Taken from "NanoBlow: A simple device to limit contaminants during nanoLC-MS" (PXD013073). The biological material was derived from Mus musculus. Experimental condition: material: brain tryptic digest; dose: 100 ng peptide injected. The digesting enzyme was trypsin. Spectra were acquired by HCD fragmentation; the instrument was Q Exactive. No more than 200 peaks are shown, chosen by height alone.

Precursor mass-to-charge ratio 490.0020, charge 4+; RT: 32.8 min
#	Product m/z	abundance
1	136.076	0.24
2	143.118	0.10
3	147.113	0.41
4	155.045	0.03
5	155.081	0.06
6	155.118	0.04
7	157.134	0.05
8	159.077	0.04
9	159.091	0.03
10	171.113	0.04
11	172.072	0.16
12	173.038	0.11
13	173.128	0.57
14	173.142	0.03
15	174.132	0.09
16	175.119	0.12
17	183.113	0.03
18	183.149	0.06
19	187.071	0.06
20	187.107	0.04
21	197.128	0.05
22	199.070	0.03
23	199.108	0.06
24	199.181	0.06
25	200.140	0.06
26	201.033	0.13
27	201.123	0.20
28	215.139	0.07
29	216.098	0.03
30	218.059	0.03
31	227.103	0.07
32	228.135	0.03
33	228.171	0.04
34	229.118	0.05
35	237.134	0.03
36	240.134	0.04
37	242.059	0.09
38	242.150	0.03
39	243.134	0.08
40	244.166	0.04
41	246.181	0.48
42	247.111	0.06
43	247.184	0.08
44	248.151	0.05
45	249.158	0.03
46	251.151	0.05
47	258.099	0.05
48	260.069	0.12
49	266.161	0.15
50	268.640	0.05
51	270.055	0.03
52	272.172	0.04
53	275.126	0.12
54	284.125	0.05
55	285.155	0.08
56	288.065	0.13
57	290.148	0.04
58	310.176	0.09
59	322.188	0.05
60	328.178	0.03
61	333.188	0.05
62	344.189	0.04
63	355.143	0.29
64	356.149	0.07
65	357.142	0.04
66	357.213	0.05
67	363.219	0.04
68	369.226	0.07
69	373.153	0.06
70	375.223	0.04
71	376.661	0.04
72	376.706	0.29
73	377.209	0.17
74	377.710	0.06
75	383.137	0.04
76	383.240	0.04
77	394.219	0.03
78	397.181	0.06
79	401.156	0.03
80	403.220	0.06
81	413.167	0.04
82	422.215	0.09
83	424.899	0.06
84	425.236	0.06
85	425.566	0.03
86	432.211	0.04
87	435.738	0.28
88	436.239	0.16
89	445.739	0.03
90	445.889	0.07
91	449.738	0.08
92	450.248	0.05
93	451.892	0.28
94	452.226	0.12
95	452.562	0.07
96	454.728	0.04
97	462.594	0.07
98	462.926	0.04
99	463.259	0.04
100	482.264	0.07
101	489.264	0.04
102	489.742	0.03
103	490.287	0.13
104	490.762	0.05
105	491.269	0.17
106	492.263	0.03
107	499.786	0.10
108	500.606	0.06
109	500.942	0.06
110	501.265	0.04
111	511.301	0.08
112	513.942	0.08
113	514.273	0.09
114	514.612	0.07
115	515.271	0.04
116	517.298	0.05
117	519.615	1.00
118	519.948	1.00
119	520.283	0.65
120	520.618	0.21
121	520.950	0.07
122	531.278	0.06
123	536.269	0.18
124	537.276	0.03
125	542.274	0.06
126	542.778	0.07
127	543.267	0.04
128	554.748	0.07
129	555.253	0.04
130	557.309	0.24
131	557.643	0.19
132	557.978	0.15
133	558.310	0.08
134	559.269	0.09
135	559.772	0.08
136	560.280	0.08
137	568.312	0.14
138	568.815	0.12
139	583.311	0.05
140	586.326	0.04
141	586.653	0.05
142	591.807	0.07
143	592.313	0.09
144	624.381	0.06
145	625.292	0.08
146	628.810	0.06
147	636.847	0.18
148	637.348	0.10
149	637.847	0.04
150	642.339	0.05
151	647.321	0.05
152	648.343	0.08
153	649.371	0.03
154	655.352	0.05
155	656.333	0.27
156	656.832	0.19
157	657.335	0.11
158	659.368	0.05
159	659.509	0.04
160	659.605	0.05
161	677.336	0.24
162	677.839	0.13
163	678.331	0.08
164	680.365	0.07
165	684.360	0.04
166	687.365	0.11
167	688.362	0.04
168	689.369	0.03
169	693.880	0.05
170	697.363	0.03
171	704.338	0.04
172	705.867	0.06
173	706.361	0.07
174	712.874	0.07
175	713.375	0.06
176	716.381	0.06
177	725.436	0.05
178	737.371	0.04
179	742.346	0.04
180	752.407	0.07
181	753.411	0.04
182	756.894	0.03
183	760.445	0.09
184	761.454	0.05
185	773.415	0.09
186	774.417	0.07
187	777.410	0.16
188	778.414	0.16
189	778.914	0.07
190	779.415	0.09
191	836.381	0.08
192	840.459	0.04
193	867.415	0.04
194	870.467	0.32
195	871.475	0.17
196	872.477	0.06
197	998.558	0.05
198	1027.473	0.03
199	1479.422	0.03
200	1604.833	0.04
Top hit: unassigned